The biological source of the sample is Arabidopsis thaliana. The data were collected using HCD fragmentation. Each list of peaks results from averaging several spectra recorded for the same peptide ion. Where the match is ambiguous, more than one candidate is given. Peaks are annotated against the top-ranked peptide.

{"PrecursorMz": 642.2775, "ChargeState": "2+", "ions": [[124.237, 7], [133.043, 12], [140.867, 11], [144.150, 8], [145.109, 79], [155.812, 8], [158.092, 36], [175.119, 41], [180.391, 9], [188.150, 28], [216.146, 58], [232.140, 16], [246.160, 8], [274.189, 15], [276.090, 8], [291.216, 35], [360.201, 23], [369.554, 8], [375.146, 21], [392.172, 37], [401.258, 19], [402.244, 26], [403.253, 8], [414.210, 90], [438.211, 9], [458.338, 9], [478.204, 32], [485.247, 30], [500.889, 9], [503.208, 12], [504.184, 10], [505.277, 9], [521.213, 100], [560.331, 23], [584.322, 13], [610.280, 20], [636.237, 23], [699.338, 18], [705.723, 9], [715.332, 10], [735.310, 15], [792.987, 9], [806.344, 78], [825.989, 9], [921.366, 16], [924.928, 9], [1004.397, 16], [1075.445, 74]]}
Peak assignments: {"y1": 175.119, "y2": 232.140, "y3": 392.172, "y4": 521.213, "y5": 636.237, "y6": 735.310, "y7": 806.344, "y8": 921.366, "b1": 216.146, "b3": 478.204, "y1-NH3": 158.092, "y3-NH3": 375.146, "y4-H2O": 503.208, "y4-NH3": 504.184, "y9-CH4SO": 1004.397, "b3-CH4SO": 414.210, "b4-CH4SO": 485.247, "b5-CH4SO": 584.322, "b6-CH4SO": 699.338, "a1": 188.150, "precursor-CH4SO^2": 610.280, "imm C(cam)": 133.043, "intact tag": 145.109}
Possible peptides:
1) [iTRAQ4plex]-AM[Oxidation]DAVDEC[Carbamidomethyl]GR | secure, 99%
Modified residues: an iTRAQ 4-plex tag on the N-terminus, oxidation on M2 and carbamidomethylation on C8; Explained intensity: 68%; Taxon: Arabidopsis thaliana; Order taken from the database: none